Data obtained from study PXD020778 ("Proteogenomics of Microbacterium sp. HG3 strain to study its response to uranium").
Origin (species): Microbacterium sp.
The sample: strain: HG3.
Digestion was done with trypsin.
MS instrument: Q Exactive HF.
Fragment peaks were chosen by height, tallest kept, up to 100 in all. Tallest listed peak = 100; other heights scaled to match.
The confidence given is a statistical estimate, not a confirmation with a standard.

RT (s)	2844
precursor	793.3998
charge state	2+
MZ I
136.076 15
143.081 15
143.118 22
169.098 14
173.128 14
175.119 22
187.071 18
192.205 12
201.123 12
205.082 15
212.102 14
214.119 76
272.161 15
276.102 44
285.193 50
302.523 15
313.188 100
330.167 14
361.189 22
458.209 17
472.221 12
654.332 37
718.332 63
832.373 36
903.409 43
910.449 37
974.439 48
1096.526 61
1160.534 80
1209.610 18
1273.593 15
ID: AAAVIWAANPGM[Oxidation]QGGR (99%)
PTMs: oxidation on M12
Theoretical neutral mass: 1584.7831 Da
Error: +1.2 ppm
Explained intensity: 78%
Bonds covered: 9 of 15
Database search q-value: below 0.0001
Precursor neutral mass: 1584.785 Da
Explained peaks: 175.12 -> y1, 718.33 -> y7, 832.37 -> y8, 903.41 -> y9, 974.44 -> y10, 1160.53 -> y11, 1273.59 -> y12, 143.08 -> b2, 214.12 -> b3, 313.19 -> b4, 654.33 -> y7-CH4SO, 910.45 -> y10-CH4SO, 1096.53 -> y11-CH4SO, 1209.61 -> y12-CH4SO, 285.19 -> a4, 212.10 -> NP internal, 276.10 -> M[Oxidation]Q internal